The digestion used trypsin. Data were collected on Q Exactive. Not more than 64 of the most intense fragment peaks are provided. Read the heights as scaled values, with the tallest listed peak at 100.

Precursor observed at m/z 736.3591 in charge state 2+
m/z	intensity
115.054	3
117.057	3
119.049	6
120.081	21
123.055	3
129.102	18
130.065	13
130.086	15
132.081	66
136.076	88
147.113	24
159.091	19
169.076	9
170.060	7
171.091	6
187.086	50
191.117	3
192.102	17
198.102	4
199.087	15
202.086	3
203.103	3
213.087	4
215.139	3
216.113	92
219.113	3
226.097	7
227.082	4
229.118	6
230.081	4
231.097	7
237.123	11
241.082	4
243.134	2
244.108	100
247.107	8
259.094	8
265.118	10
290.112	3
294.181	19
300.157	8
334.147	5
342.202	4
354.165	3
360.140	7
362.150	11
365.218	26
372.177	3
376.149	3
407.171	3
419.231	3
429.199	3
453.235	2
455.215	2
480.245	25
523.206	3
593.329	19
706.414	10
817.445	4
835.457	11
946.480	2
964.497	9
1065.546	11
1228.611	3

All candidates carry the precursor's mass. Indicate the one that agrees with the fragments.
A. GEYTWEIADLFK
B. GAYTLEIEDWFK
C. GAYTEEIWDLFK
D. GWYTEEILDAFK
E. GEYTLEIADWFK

Select D (GWYTEEILDAFK). Matching the b and y ions to the spectrum gives 5 for A, 2 for B, 2 for C, 12 for D and 2 for E.

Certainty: fairly high, 95%
Peak annotations: 120.081 (immonium F) | 129.102 (y1-H2O) | 130.086 (y1-NH3) | 136.076 (immonium Y) | 147.113 (y1) | 159.091 (immonium W) | 191.117 (internal-AF-CO) | 203.103 (internal-TE-CO) | 213.087 (internal-TE-H2O) | 215.139 (internal-EI-CO) | 216.113 (a2) | 219.113 (internal-AF) | 226.097 (b2-H2O) | 229.118 (internal-LD) | 231.097 (internal-TE) | 237.123 (internal-YT-CO) | 241.082 (internal-EE-H2O) | 243.134 (internal-EI) | 244.108 (b2) | 247.107 (internal-YT-H2O) | 259.094 (internal-EE) | 265.118 (internal-YT) | 294.181 (y2) | 300.157 (internal-LDA) | 342.202 (internal-ILD) | 354.165 (internal-EEI-H2O) | 360.140 (internal-TEE) | 365.218 (y3) | 372.177 (internal-EEI) | 407.171 (b3) | 480.245 (y4) | 523.206 (internal-YTEE) | 593.329 (y5) | 706.414 (y6) | 817.445 (y7-H2O) | 835.457 (y7) | 946.480 (y8-H2O) | 964.497 (y8) | 1065.546 (y9) | 1228.611 (y10)